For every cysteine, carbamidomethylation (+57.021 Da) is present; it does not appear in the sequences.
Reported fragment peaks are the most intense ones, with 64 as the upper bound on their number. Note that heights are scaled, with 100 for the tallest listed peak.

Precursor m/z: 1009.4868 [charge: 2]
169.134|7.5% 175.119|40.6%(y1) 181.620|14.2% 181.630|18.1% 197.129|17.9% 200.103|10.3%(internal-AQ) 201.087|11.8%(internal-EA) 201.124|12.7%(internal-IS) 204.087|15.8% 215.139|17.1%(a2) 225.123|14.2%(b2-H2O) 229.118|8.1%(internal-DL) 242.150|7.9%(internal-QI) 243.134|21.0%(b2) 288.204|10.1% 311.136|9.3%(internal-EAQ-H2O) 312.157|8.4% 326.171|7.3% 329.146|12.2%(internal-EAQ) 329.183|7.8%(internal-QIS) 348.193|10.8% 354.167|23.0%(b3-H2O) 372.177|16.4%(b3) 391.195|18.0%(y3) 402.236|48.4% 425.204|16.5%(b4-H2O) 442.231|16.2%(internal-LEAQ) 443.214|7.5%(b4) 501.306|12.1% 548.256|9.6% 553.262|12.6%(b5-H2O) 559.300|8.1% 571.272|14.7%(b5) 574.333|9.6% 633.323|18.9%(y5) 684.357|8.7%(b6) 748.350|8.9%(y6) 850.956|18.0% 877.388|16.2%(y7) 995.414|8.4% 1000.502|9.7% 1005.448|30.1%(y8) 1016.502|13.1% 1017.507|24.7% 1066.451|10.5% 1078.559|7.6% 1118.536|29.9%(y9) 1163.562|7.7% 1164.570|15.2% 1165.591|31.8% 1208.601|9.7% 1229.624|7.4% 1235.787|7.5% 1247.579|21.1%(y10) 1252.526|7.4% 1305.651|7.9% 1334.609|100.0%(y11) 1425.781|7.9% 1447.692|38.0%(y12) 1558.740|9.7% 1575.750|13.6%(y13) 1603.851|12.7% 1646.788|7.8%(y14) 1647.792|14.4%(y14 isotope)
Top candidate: ELEAQISELQEDLESER, probability 0.99
Mods: none | Molecular formula: C83H136N22O36 | Calculated mass: 2016.9488 Da | Precursor mass error: +5.1 ppm | Share of listed intensity explained: 59% | Bond coverage: 13 of 16 | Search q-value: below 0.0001 | Residues whose order the peaks leave open: E1-L2, L13-E14, S15-E16

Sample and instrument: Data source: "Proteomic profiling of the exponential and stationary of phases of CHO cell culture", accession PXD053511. The sample comes from Cricetulus griseus. Sample details: strain: CHO-K1GS (non-antibody producing); material: cell pellet; medium: CD FortiCHO with 4 mM L-glutamine; treatment: cycloheximide before harvest; dose: 100 µg/ml for 5 min; time: 96 h (exponential phase). Peptides were generated by digestion with trypsin. Fragmentation was carried out by HCD, with Orbitrap Eclipse as the instrument.